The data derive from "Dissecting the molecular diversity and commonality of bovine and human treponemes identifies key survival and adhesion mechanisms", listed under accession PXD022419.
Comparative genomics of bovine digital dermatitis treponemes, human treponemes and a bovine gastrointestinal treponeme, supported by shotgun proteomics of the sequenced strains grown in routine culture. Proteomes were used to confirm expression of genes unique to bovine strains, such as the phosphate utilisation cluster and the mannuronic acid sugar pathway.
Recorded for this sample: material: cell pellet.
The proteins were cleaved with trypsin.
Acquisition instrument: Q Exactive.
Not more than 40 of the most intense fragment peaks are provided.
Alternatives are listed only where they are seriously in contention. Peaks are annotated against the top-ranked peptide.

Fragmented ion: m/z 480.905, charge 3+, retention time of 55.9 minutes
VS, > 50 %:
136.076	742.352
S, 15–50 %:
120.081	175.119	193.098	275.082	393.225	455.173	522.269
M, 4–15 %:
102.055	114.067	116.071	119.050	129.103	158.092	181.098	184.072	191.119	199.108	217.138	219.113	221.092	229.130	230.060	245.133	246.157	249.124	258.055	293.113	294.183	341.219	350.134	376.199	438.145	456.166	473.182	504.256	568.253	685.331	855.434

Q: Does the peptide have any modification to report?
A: Yes (carbamidomethylation on C1).

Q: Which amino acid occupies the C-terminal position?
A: Residue: arginine (R).

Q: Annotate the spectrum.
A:
ion	m/z
y1 +R	175.119
y2 +A	246.157
y3 +F	393.225
y4 +E	522.269
y5 +Y	685.331
y6 +G	742.352
y7 +L	855.434
b2 +C(cam)N	275.082
b4 +PT	473.182
y1-NH3	158.092
y2-NH3	229.130
y3-NH3	376.199
y4-H2O	504.256
b2-NH3	258.055
b4-H2O	455.173
b5-H2O	568.253
internal PT-H2O	181.098
internal FA-CO	191.119
internal GY-CO	193.098
internal PT	199.108
internal FA	219.113
internal GY	221.092
internal YE	293.113
internal GYE	350.134
immonium E	102.055
immonium F	120.081
immonium Y	136.076

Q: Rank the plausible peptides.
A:
* C(cam)NPTLLGYEFAR	firm, 99%

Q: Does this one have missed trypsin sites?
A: No missed sites.